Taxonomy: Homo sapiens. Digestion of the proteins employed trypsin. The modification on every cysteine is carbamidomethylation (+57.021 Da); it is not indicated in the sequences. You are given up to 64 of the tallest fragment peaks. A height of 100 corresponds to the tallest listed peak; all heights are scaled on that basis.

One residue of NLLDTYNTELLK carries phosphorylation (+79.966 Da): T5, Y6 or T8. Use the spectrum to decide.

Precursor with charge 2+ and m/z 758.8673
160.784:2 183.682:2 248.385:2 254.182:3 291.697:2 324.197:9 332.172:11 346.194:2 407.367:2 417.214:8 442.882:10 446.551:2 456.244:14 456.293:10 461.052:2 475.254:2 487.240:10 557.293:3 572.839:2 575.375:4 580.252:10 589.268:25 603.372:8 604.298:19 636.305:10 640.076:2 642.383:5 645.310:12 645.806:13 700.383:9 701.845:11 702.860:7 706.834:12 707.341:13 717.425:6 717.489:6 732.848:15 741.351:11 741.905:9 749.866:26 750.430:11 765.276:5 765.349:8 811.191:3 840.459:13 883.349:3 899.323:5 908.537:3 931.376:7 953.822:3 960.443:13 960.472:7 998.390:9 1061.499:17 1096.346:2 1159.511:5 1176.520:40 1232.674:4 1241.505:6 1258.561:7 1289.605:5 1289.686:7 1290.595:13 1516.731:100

Compatible with b5 at 557.293 and y7 at 960.443: Y6. Not compatible: T5. There is a fit between y5 at 603.372 and y6 at 717.425 and Y6, and none between y5 at 603.372 and y6 at 717.425 and T8. Y6 carries the modification: NLLDTY(+79.97)NTELLK.

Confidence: 99%
Matched peaks: 324.20 is b3-NH3, 456.24 is b4, 557.29 is b5, 580.25 is y9-NH3^2+, 603.37 is y5, 636.31 is y10-H2O^2+, 645.31 is y10^2+, 645.81 is y10^2+ 13C, 700.38 is y6-NH3, 701.85 is y11^2+, 717.43 is y6, 749.87 is precursor-H2O^2+, 960.44 is y7, 998.39 is b8-NH3, 1061.50 is y8, 1159.51 is y9-NH3, 1176.52 is y9, 1289.61 is y10, 1516.73 is precursor